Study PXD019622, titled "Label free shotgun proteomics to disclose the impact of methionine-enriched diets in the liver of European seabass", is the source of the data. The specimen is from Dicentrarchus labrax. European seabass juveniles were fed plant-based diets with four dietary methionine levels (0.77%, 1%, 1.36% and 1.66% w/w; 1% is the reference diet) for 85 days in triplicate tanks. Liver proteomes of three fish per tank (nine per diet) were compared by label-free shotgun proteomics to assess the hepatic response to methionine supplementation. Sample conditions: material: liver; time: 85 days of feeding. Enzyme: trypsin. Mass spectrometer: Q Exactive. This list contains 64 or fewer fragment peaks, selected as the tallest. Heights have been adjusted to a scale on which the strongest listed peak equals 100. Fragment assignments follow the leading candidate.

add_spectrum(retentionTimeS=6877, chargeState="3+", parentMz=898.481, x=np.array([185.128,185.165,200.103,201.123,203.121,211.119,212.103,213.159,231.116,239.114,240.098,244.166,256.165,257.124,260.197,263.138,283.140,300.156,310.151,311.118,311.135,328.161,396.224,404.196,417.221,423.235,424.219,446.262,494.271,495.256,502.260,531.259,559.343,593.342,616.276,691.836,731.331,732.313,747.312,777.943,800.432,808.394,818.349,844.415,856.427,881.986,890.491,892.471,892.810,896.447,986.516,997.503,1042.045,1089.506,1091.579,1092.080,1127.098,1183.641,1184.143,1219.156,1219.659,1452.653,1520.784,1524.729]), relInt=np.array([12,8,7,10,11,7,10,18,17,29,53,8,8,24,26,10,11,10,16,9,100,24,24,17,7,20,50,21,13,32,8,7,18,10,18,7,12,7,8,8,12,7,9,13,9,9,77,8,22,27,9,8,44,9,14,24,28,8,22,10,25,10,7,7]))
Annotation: 260.197 [y2 +LK] | 446.262 [y4 +GE] | 559.343 [y5 +L] | 890.491 [y15^2+] | 1042.045 [y18^2+ +STD] | 1091.579 [y19^2+ +V] | 1127.098 [y20^2+ +A] | 1183.641 [y21^2+ +L] | 1219.156 [y22^2+ +A] | 257.124 [b2 +QQ] | 328.161 [b3 +A] | 881.986 [y15-NH3^2+] | 239.114 [b2-H2O] | 240.098 [b2-NH3] | 310.151 [b3-H2O] | 311.135 [b3-NH3] | 423.235 [b4-H2O] | 424.219 [b4-NH3] | 494.271 [b5-H2O] | 495.256 [b5-NH3] | 593.342 [b6-H2O] | 896.447 [b9-H2O] | 892.471 [parent-H2O^3+] | 892.810 [parent-NH3^3+] | 185.128 [internal-AL] | 200.103 [internal-QA] | 256.165 [internal-ALA] | 300.156 [internal-LGE] | 1092.080 [y19^2+ iso1] | 1184.143 [y21^2+ iso1] | 1219.659 [y22^2+ iso1]
Sequence: QQALAVSTDPEHRFELALQLGELK 0.90
Mods: none
Intensity explained: 70%
Bonds covered: 9 of 23
From protein: Coatomer subunit beta' (copb2, A0A8C4EJ59)
Taxon: Dicentrarchus labrax
Residues the ladder does not order: S7-D9, P10-Q19, G21-E22, L23-K24